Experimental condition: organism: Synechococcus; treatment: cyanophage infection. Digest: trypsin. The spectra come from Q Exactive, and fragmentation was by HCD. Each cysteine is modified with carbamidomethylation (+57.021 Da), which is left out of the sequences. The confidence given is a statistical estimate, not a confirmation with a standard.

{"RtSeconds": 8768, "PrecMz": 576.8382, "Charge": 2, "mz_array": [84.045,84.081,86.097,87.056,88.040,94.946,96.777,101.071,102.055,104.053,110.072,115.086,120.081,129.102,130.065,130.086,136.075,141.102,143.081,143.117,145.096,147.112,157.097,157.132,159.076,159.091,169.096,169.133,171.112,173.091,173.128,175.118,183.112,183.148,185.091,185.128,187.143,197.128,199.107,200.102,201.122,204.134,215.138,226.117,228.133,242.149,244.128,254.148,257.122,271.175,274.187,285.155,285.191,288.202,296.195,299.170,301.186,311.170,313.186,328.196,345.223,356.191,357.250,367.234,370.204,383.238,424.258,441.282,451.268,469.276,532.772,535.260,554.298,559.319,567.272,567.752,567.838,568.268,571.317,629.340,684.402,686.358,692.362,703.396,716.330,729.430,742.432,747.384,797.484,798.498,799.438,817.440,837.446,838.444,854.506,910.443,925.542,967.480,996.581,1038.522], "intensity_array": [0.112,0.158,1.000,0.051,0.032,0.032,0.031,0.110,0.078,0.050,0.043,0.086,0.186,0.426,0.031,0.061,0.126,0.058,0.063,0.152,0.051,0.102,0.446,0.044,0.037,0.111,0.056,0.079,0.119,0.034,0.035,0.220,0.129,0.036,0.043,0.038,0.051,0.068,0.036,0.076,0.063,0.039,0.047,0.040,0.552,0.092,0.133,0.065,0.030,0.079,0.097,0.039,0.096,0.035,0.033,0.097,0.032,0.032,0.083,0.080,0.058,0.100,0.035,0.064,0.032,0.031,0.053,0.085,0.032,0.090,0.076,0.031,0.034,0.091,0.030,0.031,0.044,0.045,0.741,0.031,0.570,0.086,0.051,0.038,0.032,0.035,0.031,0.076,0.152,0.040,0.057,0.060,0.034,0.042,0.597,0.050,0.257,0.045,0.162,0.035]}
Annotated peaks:
- y1 +R, 175.12
- y2 +V, 274.19
- y3 +A, 345.22
- y5 +PE, 571.32
- y6 +L, 684.40
- y7 +I, 797.48
- y8 +G, 854.51
- y9 +A, 925.54
- y10 +A, 996.58
- b2 +GV, 157.10
- b3 +A, 228.13
- b4 +A, 299.17
- b5 +G, 356.19
- b6 +I, 469.28
- y3-NH3, 328.20
- b6-H2O, 451.27
- a2, 129.10
- a4, 271.18
- a6, 441.28
- parent-H2O(2+), 567.84
- int(AA-CO), 115.09
- int(AA), 143.08
- int(VA-CO), 143.12
- int(VA), 171.11
- int(AAG), 200.10
- int(VAA), 242.15
- int(AAGI), 313.19
- imm(E-H2O), 84.05
- imm(L/I), 86.10
- imm(E), 102.06
Possible identities:
  GVAAGILPEAVR (99%)
Modifications: none; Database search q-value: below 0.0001; Neutral mass: 1151.662 Da; Residues the ladder does not order: G1-V2, P8-E9